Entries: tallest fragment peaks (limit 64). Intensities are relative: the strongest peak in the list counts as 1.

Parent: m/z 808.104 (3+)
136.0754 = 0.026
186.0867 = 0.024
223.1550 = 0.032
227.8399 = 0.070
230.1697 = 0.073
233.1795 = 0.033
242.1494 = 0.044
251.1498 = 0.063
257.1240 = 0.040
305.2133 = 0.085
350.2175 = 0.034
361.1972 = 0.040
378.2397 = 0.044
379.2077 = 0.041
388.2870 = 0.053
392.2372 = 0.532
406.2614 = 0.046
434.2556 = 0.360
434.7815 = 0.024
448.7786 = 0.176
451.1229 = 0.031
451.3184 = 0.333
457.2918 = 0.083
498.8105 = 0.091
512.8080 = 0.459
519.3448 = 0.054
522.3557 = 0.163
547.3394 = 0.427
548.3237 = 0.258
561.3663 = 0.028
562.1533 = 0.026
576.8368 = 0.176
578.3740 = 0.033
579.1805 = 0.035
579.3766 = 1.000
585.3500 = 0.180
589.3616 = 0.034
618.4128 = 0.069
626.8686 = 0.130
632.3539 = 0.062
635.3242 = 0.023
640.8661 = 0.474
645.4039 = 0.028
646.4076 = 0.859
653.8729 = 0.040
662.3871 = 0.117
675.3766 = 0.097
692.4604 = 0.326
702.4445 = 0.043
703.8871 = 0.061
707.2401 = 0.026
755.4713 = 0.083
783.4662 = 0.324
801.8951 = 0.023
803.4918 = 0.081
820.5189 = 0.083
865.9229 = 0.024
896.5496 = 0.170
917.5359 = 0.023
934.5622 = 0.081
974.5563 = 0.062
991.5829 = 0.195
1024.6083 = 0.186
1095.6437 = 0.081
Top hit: [TMTpro]-EIVHLQAGQC[Trioxidation]GNQIGAK[TMTpro]
Estimated probability: 0.65
Also possible: [TMTpro]-EIVHIQAGQC[Trioxidation]GNQIGAK[TMTpro] (confidence 0.25)
These differ only by I and L, which have the same mass.
Neutral mass: 2421.290 Da
Ion assignments, taking the likeliest candidate:
m/z 186.0867: int. GQ
m/z 223.1550: int. HL-CO
m/z 242.1494: int. LQ
m/z 251.1498: int. HL
m/z 257.1240: int. QAG
m/z 305.2133: whole tag
m/z 350.2175: int. IVH
m/z 379.2077: int. HLQ
m/z 392.2372: b4^2
m/z 406.2614: a1
m/z 434.2556: b1
m/z 448.7786: b5^2
m/z 451.1229: int. QC[Trioxidation]GN
m/z 451.3184: y1
m/z 512.8080: b6^2
m/z 519.3448: a2
m/z 522.3557: y2
m/z 547.3394: b2
m/z 548.3237: b7^2
m/z 561.3663: y3-H2O
m/z 576.8368: b8^2
m/z 579.3766: y3
m/z 618.4128: a3
m/z 632.3539: b9-NH3^2
m/z 640.8661: b9^2
m/z 646.4076: b3
m/z 692.4604: y4
m/z 755.4713: a4
m/z 783.4662: b4
m/z 801.8951: b12^2
m/z 803.4918: y5-NH3
m/z 820.5189: y5
m/z 865.9229: b13^2
m/z 896.5496: b5
m/z 917.5359: y6-NH3
m/z 934.5622: y6
m/z 974.5563: y7-NH3
m/z 991.5829: y7
m/z 1024.6083: b6
m/z 1095.6437: b7

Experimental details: This one is from Homo sapiens. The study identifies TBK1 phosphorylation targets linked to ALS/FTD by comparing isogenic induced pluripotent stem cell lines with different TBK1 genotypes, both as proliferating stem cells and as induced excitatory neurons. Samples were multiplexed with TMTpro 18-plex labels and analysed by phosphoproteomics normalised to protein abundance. Experimental condition: method: TMTpro 18-plex, Orbitrap HCD MS2. The protease here was trypsin. Frag. method: HCD.